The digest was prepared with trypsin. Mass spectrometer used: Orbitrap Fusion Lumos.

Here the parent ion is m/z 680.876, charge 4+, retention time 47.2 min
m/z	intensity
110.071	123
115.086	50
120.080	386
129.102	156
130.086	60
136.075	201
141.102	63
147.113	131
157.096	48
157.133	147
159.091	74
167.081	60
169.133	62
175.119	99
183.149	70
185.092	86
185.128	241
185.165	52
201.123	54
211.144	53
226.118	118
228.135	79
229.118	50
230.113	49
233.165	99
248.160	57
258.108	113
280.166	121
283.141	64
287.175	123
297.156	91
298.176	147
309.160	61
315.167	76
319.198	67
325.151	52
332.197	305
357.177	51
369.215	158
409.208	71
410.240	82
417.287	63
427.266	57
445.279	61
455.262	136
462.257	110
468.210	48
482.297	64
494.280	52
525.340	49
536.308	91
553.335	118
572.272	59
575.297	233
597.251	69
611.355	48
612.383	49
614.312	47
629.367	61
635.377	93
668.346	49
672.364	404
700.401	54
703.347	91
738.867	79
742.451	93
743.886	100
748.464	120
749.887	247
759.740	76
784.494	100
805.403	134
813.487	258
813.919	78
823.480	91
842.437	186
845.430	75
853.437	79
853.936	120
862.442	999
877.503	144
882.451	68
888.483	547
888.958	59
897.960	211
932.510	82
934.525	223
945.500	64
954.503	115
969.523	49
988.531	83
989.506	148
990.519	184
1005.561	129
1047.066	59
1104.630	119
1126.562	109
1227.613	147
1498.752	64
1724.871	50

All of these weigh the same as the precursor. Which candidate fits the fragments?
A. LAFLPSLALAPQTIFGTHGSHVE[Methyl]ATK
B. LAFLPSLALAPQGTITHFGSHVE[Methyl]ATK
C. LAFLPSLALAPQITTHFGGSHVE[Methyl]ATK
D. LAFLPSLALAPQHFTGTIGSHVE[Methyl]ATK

LAFLPSLALAPQGTITHFGSHVE[Methyl]ATK, choice B.

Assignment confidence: probable, 90%
Peak assignments: {"147.113": "y1 +K", "248.160": "y2 +T", "319.198": "y3 +A", "462.257": "y4 +E[Methyl]", "842.437": "y8", "989.506": "y9 +F", "1126.562": "y10 +H", "1227.613": "y11 +T", "614.312": "y11^2+", "749.887": "y14^2+ +GTI", "813.919": "y15^2+ +Q", "862.442": "y16^2+ +P", "575.297": "y16^3+", "897.960": "y17^2+ +A", "954.503": "y18^2+ +L", "185.128": "b2 +LA", "332.197": "b3 +F", "445.279": "b4 +L", "629.367": "b6 +PS", "742.451": "b7 +L", "813.487": "b8 +A", "129.102": "y1-H2O", "130.086": "y1-NH3", "805.403": "y15-NH3^2+", "853.437": "y16-H2O^2+", "853.936": "y16-NH3^2+", "888.958": "y17-H2O^2+", "945.500": "y18-H2O^2+", "427.266": "b4-H2O", "611.355": "b6-H2O", "157.133": "a2", "417.287": "a4", "157.096": "internal PS-CO", "167.081": "internal PS-H2O", "183.149": "internal LP-CO", "185.092": "internal PS", "201.123": "internal SL", "211.144": "internal LP", "226.118": "internal PQ", "280.166": "internal LPS-H2O", "283.141": "internal PQG", "297.156": "internal APQ", "298.176": "internal LPS", "369.215": "internal PSLA", "410.240": "internal LAPQ", "482.297": "internal PSLAL", "553.335": "internal PSLALA", "110.071": "immonium H", "120.080": "immonium F"}